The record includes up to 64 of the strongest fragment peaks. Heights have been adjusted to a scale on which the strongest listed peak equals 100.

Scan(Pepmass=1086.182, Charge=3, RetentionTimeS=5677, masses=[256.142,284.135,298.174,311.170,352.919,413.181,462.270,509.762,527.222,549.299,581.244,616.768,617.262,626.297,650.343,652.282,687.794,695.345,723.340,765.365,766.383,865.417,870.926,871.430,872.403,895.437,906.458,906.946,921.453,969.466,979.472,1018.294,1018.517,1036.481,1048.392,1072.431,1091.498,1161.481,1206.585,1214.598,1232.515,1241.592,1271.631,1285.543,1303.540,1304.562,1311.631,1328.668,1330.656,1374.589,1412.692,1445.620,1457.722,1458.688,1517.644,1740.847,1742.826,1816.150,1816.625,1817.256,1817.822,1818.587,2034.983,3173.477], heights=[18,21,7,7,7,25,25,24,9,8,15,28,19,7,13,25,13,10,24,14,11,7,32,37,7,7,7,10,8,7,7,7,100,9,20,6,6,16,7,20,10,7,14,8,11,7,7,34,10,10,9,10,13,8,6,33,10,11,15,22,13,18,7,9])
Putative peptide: AASGEDSTEEALAAAAAPWEGGPVPGVDTSPFAK (prob. 0.90)
Bonds covered: 16 of 33
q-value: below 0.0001
Protein match: WASH complex subunit 2C (WASHC2C, Q9Y4E1)
Taxon: Homo sapiens
Stretches of unproven order: A1-A11, P18-W19, G22-V24, G26-V27, P31-K34
Labelled peaks:
1018.517	y10
871.430	y17^2 13C
1328.668	y14
1740.847	y17
870.926	y17^2
413.181	PWE internal
462.270	y4
509.762	y10^2
284.135	PW internal
1048.392	b11
256.142	PW-CO internal
1161.481	b12
765.365	y7
1271.631	y13
650.343	y6
1457.722	y15
1303.540	b14
1232.515	b13
1445.620	b16
1374.589	b15
1412.692	y29-NH3^2
527.222	PWEGG internal
1285.543	b14-H2O
921.453	y9
549.299	y5
311.170	AAAP internal
906.458	y18^2
1311.631	y27-NH3^2

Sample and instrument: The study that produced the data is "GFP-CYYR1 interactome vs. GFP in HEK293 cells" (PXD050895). Sample: Homo sapiens. Sample conditions: strain: HEK293; material: cell lysate; extract: GFP-Trap affinity pull-down. Digestion protease: trypsin. These are HCD spectra acquired on Q Exactive HF-X.